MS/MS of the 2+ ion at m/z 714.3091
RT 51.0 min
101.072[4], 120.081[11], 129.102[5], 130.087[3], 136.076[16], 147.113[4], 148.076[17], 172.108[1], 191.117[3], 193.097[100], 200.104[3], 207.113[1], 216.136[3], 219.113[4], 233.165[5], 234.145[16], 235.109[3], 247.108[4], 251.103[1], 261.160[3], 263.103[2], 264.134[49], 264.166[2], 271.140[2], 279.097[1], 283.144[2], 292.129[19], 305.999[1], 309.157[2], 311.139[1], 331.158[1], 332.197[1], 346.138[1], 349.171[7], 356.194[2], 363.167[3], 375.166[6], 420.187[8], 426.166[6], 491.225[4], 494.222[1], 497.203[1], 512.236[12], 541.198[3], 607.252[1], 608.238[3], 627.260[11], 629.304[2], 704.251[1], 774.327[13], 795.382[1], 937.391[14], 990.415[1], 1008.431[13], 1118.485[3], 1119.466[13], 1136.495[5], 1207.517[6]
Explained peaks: 147.113 y1+ +K; 234.145 y2+ +S; 349.171 y3+ +D; 512.236 y4+ +Y; 627.260 y5+ +D; 774.327 y6+ +F; 937.391 y7+ +Y; 1008.431 y8+ +A; 1136.495 y9+ +Q; 1207.517 y10+ +A; 292.129 b2+ +[Carbamidomethyl]-YA; 420.187 b3+ +Q; 491.225 b4+ +A; 129.102 y1-H2O+; 130.087 y1-NH3+; 216.136 y2-H2O+; 331.158 y3-H2O+; 494.222 y4-H2O+; 990.415 y8-H2O+; 1118.485 y9-H2O+; 1119.466 y9-NH3+; 193.097 a1+; 264.134 a2+; 172.108 internal AQ-CO; 200.104 internal AQ; 207.113 internal AY-CO; 235.109 internal AY; 251.103 internal DY-CO; 263.103 internal FD; 271.140 internal AQA; 279.097 internal DY; 283.144 internal YF-CO; 311.139 internal YF; 363.167 internal QAY; 426.166 internal YFD; 497.203 internal AYFD; 101.072 imm Q; 120.081 imm F; 136.076 imm Y
Proposed sequence: [Carbamidomethyl]-YAQAYFDYDSK
ID confidence: 80%
Not ruled out: something else (20%)

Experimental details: This one is from Clostridioides difficile 630. Conditions of this sample: strain: 630; material: spores; extract: total spore proteins, urea 8 M. The sample was digested using trypsin. Instrument = Q Exactive HF; fragmentation = HCD.